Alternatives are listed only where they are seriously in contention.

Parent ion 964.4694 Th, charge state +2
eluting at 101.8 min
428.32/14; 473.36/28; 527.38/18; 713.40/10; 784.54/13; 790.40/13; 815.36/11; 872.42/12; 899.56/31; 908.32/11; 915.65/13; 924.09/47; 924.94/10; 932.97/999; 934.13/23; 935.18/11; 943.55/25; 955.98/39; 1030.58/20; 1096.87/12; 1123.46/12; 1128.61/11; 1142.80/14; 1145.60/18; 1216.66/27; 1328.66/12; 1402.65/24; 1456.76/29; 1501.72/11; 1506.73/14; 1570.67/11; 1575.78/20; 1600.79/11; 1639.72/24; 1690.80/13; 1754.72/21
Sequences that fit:
1. (+229.16)-EFGSM(+15.99)VLELNASDDR (about even, 60%)
2. something unlisted (about even, 40%)
Ions assigned: none

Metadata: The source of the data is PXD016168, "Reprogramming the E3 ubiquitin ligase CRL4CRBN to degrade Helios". Derived from Homo sapiens. Sample details: run type: fraction series; strain: Jurkat; material: cells; health: T-cell acute lymphoblastic leukemia cell line; time: 4 hours; tmt channels: vehicle (DMSO) x3, ALV1 1 µM, ALV2 1 µM; fraction: 3. The digest was prepared with trypsin. Instrument = Orbitrap Fusion Lumos; fragmentation = CID. Expect fragment mass errors of up to 0.5 m/z.